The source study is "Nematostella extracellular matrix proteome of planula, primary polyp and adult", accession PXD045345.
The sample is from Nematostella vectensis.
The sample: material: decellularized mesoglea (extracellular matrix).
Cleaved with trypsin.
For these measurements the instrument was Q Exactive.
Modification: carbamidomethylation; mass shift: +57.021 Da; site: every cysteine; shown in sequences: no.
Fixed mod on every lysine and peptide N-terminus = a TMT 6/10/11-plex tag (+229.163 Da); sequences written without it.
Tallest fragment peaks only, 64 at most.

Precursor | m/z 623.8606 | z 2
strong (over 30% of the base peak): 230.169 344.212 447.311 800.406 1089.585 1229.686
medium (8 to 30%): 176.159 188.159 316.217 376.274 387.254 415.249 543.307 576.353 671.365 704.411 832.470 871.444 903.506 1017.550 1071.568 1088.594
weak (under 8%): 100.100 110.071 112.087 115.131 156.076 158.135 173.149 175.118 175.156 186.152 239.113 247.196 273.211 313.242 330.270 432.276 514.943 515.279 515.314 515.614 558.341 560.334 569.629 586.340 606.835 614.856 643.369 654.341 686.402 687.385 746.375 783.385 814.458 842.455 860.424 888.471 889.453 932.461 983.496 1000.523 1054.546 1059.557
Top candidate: NAQQEAK (prob. 0.99)
Mods: only the fixed ones
Chemical formula: C47[13C]8H93N13[15N]2O17
Precursor mass error: -1.3 ppm
Cleavages seen: 6 of 6
Protein's organism: Nematostella vectensis
Order not shown by the fragments: none
Fragment matches: 230.17 [tag ion] | 344.21 [b1] | 447.31 [y2] | 800.41 [b5] | 376.27 [y1] | 543.31 [b3] | 415.25 [b2] | 903.51 [y6] | 576.35 [y3] | 704.41 [y4] | 671.37 [b4] | 387.25 [a2] | 871.44 [b6] | 832.47 [y5] | 316.22 [a1] | 515.31 [a3] | 614.86 [prec-H2O++] | 643.37 [a4] | 687.39 [y4-NH3] | 814.46 [y5-H2O] | 686.40 [y4-H2O] | 558.34 [y3-H2O] | 783.39 [b5-NH3] | 654.34 [b4-NH3]